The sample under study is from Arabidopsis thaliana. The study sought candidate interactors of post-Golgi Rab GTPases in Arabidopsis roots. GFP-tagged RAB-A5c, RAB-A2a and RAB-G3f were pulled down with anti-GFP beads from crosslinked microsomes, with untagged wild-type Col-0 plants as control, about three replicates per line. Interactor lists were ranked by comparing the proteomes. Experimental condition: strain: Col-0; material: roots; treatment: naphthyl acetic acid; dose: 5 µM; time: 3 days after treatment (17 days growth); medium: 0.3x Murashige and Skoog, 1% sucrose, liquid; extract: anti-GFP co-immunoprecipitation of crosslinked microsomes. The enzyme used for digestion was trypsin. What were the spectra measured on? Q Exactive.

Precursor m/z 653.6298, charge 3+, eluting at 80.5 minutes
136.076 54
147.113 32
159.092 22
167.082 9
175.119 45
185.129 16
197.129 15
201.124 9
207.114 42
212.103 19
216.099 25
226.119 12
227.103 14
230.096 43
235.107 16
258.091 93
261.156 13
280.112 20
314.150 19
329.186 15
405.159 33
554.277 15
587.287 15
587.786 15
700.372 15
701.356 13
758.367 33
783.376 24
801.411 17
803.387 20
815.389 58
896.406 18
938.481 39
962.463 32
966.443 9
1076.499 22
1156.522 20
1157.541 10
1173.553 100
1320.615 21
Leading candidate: FSFPC(+57.02)FPNFGGFNQHR [high, 99%]
Elemental formula: C92H119N25O22S | Calculated monoisotopic mass: 1957.8682 Da | Precursor mass error: -0.3 ppm | Share of listed intensity explained: 60% | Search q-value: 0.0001 | Protein: Isoform 2 of Putative lipid phosphate phosphatase 3, chloroplastic (LPP3, Q8LFD1-2) | Protein positions: 4-19 | Organism: Arabidopsis thaliana | Stretches of unproven order: F1-S2, F3-C5, N13-H15
Ions assigned: y1 175.12, a2 207.11, internal PN 212.10, internal PC(+57.02)-CO 230.10, b2 235.11, internal PC(+57.02) 258.09, internal FPC(+57.02) 405.16, y4 554.28, y10^2 587.29, y10^2 13C 587.79, y5 701.36, y6 758.37, y7 815.39, y8 962.46, y9 1076.50, y10-NH3 1156.52, y10 1173.55, y11 1320.62